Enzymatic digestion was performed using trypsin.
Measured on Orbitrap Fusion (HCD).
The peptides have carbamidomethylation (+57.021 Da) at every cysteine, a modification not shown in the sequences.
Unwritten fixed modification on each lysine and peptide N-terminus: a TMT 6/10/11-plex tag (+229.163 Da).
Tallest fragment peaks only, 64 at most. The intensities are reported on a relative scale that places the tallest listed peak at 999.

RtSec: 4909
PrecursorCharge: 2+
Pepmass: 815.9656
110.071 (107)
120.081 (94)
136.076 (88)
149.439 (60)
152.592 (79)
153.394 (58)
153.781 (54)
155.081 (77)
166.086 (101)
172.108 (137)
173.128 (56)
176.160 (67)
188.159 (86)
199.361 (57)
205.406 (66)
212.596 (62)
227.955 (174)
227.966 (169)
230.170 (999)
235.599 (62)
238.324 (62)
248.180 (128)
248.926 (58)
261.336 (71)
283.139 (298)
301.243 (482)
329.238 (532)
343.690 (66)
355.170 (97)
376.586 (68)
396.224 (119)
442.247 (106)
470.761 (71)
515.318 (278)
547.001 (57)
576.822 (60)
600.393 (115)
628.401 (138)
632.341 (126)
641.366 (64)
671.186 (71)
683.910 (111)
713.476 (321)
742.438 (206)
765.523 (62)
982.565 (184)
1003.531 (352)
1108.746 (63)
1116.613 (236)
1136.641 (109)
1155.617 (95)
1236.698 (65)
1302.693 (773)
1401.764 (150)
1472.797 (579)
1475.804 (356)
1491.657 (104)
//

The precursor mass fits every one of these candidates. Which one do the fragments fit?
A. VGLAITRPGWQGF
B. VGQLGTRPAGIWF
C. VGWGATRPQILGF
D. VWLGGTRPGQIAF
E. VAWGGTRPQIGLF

VWLGGTRPGQIAF, candidate D.

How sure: 0.99
Identified fragments: 166.09 -> y1 +F, 632.34 -> y6, 1003.53 -> y10, 1116.61 -> y11 +L, 1302.69 -> y12 +W, 329.24 -> b1 +V, 515.32 -> b2 +W, 628.40 -> b3 +L, 742.44 -> b5 +GG, 641.37 -> b10²⁺, 982.57 -> b7-NH3, 1136.64 -> b9-NH3, 301.24 -> a1, 283.14 -> internal-PGQ, 396.22 -> internal-PGQI, 120.08 -> immonium F, 230.17 -> intact tag